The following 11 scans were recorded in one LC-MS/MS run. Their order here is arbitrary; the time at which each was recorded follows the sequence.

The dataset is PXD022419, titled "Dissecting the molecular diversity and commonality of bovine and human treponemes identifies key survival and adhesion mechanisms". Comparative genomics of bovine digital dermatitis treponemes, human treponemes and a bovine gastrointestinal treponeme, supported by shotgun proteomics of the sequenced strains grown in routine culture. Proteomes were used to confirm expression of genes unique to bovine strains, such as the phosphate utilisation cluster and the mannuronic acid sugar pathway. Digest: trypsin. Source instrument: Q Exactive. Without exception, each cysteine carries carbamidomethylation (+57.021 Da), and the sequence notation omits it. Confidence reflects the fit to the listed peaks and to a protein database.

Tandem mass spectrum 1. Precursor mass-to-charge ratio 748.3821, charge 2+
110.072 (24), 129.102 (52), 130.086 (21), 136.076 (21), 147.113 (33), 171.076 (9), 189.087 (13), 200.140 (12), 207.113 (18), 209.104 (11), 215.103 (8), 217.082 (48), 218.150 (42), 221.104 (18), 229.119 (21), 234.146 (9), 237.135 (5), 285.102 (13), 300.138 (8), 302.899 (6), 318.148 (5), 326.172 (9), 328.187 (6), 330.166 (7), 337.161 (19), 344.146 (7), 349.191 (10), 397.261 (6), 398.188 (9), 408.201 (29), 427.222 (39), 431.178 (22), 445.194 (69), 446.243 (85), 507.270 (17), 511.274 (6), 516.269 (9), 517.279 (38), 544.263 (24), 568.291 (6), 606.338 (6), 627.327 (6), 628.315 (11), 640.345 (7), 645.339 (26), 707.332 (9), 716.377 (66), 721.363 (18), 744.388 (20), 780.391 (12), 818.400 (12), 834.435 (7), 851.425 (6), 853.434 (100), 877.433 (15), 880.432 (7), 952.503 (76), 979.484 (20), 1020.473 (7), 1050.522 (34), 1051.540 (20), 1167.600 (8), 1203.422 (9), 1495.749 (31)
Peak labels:
| m/z | ion |
|---|---|
| 110.072 | H immonium |
| 129.102 | y1-H2O+ |
| 130.086 | y1-NH3+ |
| 147.113 | y1+ |
| 189.087 | a2+ |
| 200.140 | y2-H2O+ |
| 209.104 | internal HA |
| 215.103 | internal DV |
| 217.082 | b2+ |
| 218.150 | y2+ |
| 229.119 | internal DI |
| 237.135 | internal VH |
| 300.138 | internal APM |
| 328.187 | internal IDV |
| 330.166 | b3+ |
| 337.161 | internal HAQ |
| 344.146 | internal DID |
| 349.191 | y3+ |
| 408.201 | internal HAQA |
| 427.222 | y8++ |
| 445.194 | b4+ |
| 446.243 | y4+ |
| 516.269 | a5+ |
| 517.279 | y5+ |
| 544.263 | b5+ |
| 628.315 | y6-NH3+ |
| 640.345 | y12++ |
| 645.339 | y6+ |
| 716.377 | y7+ |
| 780.391 | b7+ |
| 851.425 | b8+ |
| 853.434 | y8+ |
| 952.503 | y9+ |
| 979.484 | b9+ |
| 1050.522 | b10+ |
| 1495.749 | parent+ |
Rank 1: TDIDVVHAQAPMAK, probability 0.99
Elution time: 37.0 minutes

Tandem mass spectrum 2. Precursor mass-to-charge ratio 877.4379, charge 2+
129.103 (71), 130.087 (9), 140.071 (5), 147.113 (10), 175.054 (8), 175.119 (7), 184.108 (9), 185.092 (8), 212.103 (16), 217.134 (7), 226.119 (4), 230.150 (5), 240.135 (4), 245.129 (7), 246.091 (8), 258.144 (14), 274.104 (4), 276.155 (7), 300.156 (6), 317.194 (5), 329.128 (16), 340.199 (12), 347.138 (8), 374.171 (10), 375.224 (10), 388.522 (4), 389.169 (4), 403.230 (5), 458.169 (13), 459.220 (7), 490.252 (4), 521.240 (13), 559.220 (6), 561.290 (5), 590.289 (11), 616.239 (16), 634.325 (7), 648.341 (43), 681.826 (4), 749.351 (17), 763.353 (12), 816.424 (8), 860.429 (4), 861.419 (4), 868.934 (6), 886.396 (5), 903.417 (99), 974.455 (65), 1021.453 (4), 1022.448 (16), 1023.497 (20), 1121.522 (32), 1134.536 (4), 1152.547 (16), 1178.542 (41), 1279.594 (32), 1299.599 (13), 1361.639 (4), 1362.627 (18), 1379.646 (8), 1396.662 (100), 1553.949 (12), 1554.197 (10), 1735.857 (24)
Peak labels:
| m/z | ion |
|---|---|
| 129.103 | y1-H2O+ |
| 130.087 | y1-NH3+ |
| 147.113 | y1+ |
| 212.103 | b2-H2O+ |
| 258.144 | y2-H2O+ |
| 274.104 | internal DSA |
| 276.155 | y2+ |
| 340.199 | b3-H2O+ |
| 374.171 | internal PFE |
| 375.224 | y3+ |
| 490.252 | y4+ |
| 521.240 | internal PFEF |
| 561.290 | y5+ |
| 634.325 | internal PFEFL |
| 749.351 | internal PFEFLD |
| 763.353 | y7+ |
| 860.429 | b7-H2O+ |
| 861.419 | b7-NH3+ |
| 868.934 | parent-NH3++ |
| 1023.497 | y9+ |
| 1134.536 | y10-H2O+ |
| 1152.547 | y10+ |
| 1299.599 | y11+ |
| 1361.639 | b12-H2O+ |
| 1362.627 | b12-NH3+ |
| 1379.646 | b12+ |
| 1396.662 | y12+ |
Rank 1: QTKPFEFLDSADVEK, probability 0.99
Elution time: 51.5 minutes

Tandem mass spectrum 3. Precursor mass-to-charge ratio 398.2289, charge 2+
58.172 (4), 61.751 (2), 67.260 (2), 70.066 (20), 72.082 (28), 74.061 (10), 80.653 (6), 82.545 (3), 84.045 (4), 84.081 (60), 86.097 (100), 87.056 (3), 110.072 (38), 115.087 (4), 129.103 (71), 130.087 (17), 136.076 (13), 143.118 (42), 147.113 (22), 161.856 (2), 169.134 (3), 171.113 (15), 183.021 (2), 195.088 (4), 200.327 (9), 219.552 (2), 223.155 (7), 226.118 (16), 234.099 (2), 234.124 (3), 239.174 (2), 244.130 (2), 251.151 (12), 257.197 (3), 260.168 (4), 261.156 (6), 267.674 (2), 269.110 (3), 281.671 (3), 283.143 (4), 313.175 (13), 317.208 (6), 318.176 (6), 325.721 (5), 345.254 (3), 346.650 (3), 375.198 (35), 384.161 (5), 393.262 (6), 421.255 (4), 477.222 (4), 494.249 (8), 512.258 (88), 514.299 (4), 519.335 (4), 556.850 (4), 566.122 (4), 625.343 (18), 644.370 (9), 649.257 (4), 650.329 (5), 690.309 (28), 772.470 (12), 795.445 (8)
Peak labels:
| m/z | ion |
|---|---|
| 84.081 | K-NH3 immonium |
| 86.097 | L/I immonium |
| 87.056 | N immonium |
| 110.072 | H immonium |
| 129.103 | y1-H2O+ |
| 130.087 | y1-NH3+ |
| 143.118 | a2+ |
| 147.113 | y1+ |
| 171.113 | b2+ |
| 195.088 | internal HG |
| 223.155 | internal LH-CO |
| 244.130 | y2-NH3+ |
| 251.151 | internal LH |
| 261.156 | y2+ |
| 313.175 | y6++ |
| 318.176 | y3+ |
| 375.198 | y4+ |
| 393.262 | a4+ |
| 421.255 | b4+ |
| 512.258 | y5+ |
| 625.343 | y6+ |
| 795.445 | parent+ |
Rank 1: GLLHGGNK, probability 0.99
Elution time: 16.2 minutes

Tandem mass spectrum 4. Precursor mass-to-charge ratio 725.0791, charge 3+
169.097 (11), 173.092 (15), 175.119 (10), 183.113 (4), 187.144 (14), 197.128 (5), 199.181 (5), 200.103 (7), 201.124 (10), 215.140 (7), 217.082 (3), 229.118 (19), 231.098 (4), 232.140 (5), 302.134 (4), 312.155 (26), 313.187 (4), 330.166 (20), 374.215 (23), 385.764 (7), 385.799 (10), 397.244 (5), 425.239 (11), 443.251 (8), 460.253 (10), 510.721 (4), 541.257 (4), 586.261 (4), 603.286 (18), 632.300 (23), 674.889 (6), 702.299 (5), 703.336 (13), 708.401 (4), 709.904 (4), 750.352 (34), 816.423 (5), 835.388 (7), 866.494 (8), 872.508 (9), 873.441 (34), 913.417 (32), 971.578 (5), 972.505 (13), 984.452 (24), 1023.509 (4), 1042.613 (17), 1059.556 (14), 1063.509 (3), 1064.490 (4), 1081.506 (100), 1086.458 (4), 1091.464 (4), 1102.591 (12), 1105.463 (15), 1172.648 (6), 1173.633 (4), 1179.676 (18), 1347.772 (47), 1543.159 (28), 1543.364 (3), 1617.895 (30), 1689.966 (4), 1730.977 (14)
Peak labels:
| m/z | ion |
|---|---|
| 201.124 | a2+ |
| 229.118 | b2+ |
| 312.155 | b3-H2O+ |
| 313.187 | internal IAQ |
| 330.166 | b3+ |
| 425.239 | b4-H2O+ |
| 443.251 | b4+ |
| 709.904 | y14++ |
| 872.508 | y8+ |
| 971.578 | y9+ |
| 1042.613 | y10+ |
| 1179.676 | y11+ |
| 1347.772 | y13+ |
| 1617.895 | y16+ |
| 1730.977 | y17+ |
Rank 1: LDTIIAQAPAHAVEALLEAVK, probability 0.99
Elution time: 84.2 minutes

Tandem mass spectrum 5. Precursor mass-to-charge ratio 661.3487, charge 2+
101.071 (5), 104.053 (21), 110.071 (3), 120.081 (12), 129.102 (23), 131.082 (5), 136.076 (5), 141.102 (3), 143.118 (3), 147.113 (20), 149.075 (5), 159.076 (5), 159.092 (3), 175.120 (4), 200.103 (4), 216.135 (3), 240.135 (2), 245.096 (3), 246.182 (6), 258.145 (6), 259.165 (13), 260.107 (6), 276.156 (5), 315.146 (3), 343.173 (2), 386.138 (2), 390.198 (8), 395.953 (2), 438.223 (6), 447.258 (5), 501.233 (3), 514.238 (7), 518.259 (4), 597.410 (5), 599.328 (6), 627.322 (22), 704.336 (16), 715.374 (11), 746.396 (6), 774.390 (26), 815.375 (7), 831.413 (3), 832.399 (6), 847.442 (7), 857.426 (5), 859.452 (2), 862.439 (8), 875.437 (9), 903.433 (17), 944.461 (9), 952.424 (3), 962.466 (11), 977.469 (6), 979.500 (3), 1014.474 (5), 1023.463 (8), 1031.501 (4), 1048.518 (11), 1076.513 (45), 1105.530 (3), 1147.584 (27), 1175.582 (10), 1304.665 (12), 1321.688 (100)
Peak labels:
| m/z | ion |
|---|---|
| 120.081 | F immonium |
| 129.102 | y1-H2O+ |
| 147.113 | y1+ |
| 246.182 | y2+ |
| 343.173 | b3+ |
| 438.223 | b8++ |
| 447.258 | y4+ |
| 514.238 | b5+ |
| 599.328 | a6+ |
| 627.322 | b6+ |
| 746.396 | a7+ |
| 774.390 | b7+ |
| 847.442 | a8+ |
| 857.426 | b8-H2O+ |
| 875.437 | b8+ |
| 944.461 | b9-H2O+ |
| 962.466 | b9+ |
| 1048.518 | a10+ |
| 1076.513 | b10+ |
| 1147.584 | y11-H2O+ |
| 1175.582 | b11+ |
| 1321.688 | parent+ |
Rank 1: RGEGNLFTSNVK, probability 0.99
Probably mixed in: SAMQAQWQNEK/2 at m/z 660.80, with b2+ 159.076, y2+ 276.156, y3+ 390.198, y4+ 518.259, y5+ 704.336, y6+ 832.399, y7+ 903.433
Elution time: 30.9 minutes

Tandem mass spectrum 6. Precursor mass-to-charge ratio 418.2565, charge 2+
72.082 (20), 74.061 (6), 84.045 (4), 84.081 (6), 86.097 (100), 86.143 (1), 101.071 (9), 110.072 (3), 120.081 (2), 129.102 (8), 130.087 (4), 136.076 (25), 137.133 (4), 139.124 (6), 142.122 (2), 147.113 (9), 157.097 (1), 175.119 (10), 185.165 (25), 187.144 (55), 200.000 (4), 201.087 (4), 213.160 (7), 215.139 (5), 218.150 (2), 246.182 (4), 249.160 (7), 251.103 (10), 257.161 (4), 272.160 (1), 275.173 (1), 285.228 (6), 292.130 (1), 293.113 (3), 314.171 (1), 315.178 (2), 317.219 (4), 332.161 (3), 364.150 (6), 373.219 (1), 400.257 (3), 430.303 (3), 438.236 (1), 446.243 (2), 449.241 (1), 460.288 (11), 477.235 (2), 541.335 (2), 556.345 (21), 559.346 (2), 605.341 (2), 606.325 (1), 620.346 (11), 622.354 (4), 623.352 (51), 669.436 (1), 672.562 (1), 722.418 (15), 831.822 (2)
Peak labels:
| m/z | ion |
|---|---|
| 72.082 | V immonium |
| 86.097 | L/I immonium |
| 136.076 | Y immonium |
| 175.119 | y1+ |
| 185.165 | a2+ |
| 213.160 | b2+ |
| 251.103 | internal YS |
| 257.161 | y2-NH3+ |
| 449.241 | internal VYSV |
| 460.288 | y4+ |
| 605.341 | y5-H2O+ |
| 606.325 | y5-NH3+ |
| 623.352 | y5+ |
| 722.418 | y6+ |
Rank 1: IVYSVVR, probability 0.98
Elution time: 34.2 minutes

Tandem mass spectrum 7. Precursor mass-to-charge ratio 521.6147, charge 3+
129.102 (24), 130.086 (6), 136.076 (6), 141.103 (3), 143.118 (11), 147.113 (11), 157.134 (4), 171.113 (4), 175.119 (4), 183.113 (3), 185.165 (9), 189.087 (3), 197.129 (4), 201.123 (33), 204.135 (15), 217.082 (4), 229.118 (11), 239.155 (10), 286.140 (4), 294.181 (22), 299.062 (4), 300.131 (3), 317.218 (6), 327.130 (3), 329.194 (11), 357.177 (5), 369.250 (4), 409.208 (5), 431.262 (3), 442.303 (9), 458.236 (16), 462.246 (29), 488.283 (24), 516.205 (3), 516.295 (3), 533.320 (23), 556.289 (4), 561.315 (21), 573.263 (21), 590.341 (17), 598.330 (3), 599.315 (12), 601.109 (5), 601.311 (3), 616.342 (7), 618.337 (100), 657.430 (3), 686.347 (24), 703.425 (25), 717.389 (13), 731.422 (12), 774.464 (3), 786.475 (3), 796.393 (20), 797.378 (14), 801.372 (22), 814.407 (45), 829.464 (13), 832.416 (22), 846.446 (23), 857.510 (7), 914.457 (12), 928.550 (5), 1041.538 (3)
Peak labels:
| m/z | ion |
|---|---|
| 129.102 | y1-H2O+ |
| 130.086 | y1-NH3+ |
| 143.118 | internal GI-CO |
| 147.113 | y1+ |
| 171.113 | internal GI |
| 189.087 | internal DT-CO |
| 204.135 | y2+ |
| 217.082 | internal DT |
| 286.140 | internal GID |
| 300.131 | internal QGN |
| 317.218 | y3+ |
| 431.262 | y4+ |
| 462.246 | b4+ |
| 488.283 | y5+ |
| 533.320 | a5+ |
| 561.315 | b5+ |
| 590.341 | a6+ |
| 599.315 | y6-NH3+ |
| 601.311 | b6-NH3+ |
| 616.342 | y6+ |
| 618.337 | b6+ |
| 703.425 | a7+ |
| 717.389 | y7+ |
| 731.422 | b7+ |
| 814.407 | y8-H2O+ |
| 832.416 | y8+ |
| 846.446 | b8+ |
Rank 1: RFTGVGIDTQGNIGK, probability 0.99
Probably mixed in: DIQIDEGPR/2 at m/z 521.76, with y1+ 175.119, b2+ 229.118, y3+ 329.194, b3+ 357.177, y4+ 458.236, y5+ 573.263, y6+ 686.347
Elution time: 36.9 minutes

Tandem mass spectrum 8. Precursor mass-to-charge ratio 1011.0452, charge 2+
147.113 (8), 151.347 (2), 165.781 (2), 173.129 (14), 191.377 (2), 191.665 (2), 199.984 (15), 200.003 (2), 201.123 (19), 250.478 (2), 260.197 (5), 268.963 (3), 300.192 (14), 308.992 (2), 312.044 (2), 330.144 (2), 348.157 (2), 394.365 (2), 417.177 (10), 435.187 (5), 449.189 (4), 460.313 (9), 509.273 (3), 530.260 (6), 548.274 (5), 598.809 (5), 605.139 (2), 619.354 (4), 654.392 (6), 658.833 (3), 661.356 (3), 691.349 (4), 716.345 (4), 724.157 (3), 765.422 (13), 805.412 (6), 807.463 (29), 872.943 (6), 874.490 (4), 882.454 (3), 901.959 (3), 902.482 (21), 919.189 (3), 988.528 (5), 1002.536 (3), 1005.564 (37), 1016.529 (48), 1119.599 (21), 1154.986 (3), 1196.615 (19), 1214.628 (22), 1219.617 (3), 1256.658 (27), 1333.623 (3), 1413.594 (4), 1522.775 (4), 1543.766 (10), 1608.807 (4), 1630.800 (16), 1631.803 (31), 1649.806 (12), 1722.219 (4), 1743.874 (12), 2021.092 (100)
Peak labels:
| m/z | ion |
|---|---|
| 147.113 | y1+ |
| 173.129 | a2+ |
| 201.123 | b2+ |
| 260.197 | y2+ |
| 300.192 | b3+ |
| 330.144 | internal PSY-H2O |
| 348.157 | internal PSY |
| 435.187 | internal PSYS |
| 460.313 | y4+ |
| 548.274 | internal PSYSL |
| 598.809 | b11-H2O++ |
| 619.354 | b6-H2O+ |
| 661.356 | internal PSYSLI |
| 691.349 | b13-NH3++ |
| 765.422 | b7+ |
| 807.463 | y7+ |
| 872.943 | b16-NH3++ |
| 874.490 | a8+ |
| 902.482 | b8+ |
| 988.528 | y9-NH3+ |
| 1002.536 | parent-NH3++ |
| 1005.564 | y9+ |
| 1016.529 | b9+ |
| 1119.599 | y10+ |
| 1196.615 | b11-H2O+ |
| 1214.628 | b11+ |
| 1256.658 | y11+ |
| 1543.766 | b14-H2O+ |
| 1608.807 | y14+ |
| 1630.800 | b15-H2O+ |
| 1631.803 | b15-NH3+ |
| 1743.874 | b16-H2O+ |
| 2021.092 | parent+ |
Rank 1: TVVLSHQHNPTPSYSLIK, probability 0.99
Elution time: 36.7 minutes

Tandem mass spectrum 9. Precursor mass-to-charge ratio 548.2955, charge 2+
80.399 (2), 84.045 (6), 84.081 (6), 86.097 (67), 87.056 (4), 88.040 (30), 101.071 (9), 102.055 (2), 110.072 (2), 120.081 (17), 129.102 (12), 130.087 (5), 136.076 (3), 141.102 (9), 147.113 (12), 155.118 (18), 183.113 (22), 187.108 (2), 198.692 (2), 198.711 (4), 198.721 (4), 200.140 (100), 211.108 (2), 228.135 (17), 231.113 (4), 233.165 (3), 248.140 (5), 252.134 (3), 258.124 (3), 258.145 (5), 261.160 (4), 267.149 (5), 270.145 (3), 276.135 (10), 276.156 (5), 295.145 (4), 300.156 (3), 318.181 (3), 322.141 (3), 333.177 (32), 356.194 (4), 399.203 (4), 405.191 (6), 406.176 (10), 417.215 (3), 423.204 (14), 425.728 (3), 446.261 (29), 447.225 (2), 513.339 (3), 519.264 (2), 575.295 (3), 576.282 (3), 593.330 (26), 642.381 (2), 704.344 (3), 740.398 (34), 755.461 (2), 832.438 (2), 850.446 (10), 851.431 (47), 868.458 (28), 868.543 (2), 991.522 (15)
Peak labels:
| m/z | ion |
|---|---|
| 84.045 | E-H2O immonium |
| 84.081 | K-NH3 immonium |
| 86.097 | L/I immonium |
| 87.056 | a1+ |
| 101.071 | Q immonium |
| 102.055 | E immonium |
| 120.081 | F immonium |
| 129.102 | y1-H2O+ |
| 130.087 | y1-NH3+ |
| 147.113 | y1+ |
| 200.140 | a2+ |
| 211.108 | b2-NH3+ |
| 228.135 | b2+ |
| 233.165 | internal FL-CO |
| 248.140 | internal QF-CO |
| 258.145 | y2-H2O+ |
| 261.160 | internal FL |
| 267.149 | internal FF-CO |
| 276.135 | internal QF |
| 276.156 | y2+ |
| 295.145 | internal FF |
| 300.156 | internal LGE |
| 318.181 | internal FLG |
| 333.177 | y3+ |
| 356.194 | b3+ |
| 423.204 | internal QFF |
| 425.728 | y7-H2O++ |
| 446.261 | y4+ |
| 447.225 | internal FLGE |
| 593.330 | y5+ |
| 740.398 | y6+ |
| 850.446 | y7-H2O+ |
| 851.431 | y7-NH3+ |
| 868.458 | y7+ |
Rank 1: NIQFFLGEK, probability 0.99
Elution time: 56.5 minutes

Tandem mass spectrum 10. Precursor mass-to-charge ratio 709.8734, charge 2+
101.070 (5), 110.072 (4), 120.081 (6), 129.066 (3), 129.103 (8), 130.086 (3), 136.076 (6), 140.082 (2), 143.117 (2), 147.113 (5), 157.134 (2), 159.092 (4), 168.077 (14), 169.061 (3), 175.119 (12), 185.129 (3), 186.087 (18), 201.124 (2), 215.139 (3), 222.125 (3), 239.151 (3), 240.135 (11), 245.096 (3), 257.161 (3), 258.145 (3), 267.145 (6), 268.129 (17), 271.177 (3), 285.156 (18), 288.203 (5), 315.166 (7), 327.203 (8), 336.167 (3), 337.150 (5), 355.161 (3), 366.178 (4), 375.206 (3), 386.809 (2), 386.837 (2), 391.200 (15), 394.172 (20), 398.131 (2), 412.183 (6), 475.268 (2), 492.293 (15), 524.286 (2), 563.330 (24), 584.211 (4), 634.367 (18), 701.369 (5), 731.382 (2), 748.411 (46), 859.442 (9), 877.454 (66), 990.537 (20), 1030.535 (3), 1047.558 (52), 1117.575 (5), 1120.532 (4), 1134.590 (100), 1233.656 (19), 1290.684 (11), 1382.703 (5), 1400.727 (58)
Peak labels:
| m/z | ion |
|---|---|
| 101.070 | a1+ |
| 120.081 | F immonium |
| 129.066 | internal AG |
| 168.077 | b2-H2O+ |
| 169.061 | b2-NH3+ |
| 175.119 | y1+ |
| 186.087 | b2+ |
| 240.135 | internal SGL-H2O |
| 257.161 | a3+ |
| 258.145 | internal SGL |
| 267.145 | b3-H2O+ |
| 268.129 | b3-NH3+ |
| 271.177 | y2-NH3+ |
| 285.156 | b3+ |
| 288.203 | y2+ |
| 355.161 | b4-NH3+ |
| 412.183 | b5-NH3+ |
| 475.268 | y4-NH3+ |
| 492.293 | y4+ |
| 524.286 | y10++ |
| 563.330 | y5+ |
| 634.367 | y6+ |
| 731.382 | y7-NH3+ |
| 748.411 | y7+ |
| 859.442 | y8-H2O+ |
| 877.454 | y8+ |
| 990.537 | y9+ |
| 1030.535 | y10-NH3+ |
| 1047.558 | y10+ |
| 1134.590 | y11+ |
| 1233.656 | y12+ |
| 1290.684 | y13+ |
Rank 1: QGVSGLENAAGFIR, probability 0.99
Elution time: 53.2 minutes

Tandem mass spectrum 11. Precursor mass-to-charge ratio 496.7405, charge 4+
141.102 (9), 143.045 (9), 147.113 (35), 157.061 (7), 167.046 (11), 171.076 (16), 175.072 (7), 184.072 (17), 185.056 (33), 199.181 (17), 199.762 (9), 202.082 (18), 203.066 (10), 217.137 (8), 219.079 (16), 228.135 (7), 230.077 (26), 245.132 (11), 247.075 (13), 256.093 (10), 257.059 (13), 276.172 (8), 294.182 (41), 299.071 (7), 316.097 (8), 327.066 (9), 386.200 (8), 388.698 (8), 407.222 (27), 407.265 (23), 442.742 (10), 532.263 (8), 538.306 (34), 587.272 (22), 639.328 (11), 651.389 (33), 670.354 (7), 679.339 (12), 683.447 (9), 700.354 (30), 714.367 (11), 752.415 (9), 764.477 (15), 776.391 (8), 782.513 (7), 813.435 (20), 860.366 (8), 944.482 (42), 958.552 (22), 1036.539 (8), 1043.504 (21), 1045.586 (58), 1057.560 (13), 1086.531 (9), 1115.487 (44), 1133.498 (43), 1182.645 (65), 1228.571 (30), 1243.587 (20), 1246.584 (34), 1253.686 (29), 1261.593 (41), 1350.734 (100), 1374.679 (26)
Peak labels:
| m/z | ion |
|---|---|
| 147.113 | y1+ |
| 202.082 | a2+ |
| 230.077 | b2+ |
| 276.172 | y2-H2O+ |
| 294.182 | y2+ |
| 407.265 | y3+ |
| 538.306 | y4+ |
| 587.272 | internal PAHSGH |
| 651.389 | y5+ |
| 764.477 | y6+ |
| 958.552 | y8+ |
| 1045.586 | y9+ |
| 1182.645 | y10+ |
| 1253.686 | y11+ |
| 1350.734 | y12+ |
Rank 1: NDMDSAPAHSGHLLMLFK, probability 0.99
Elution time: 51.4 minutes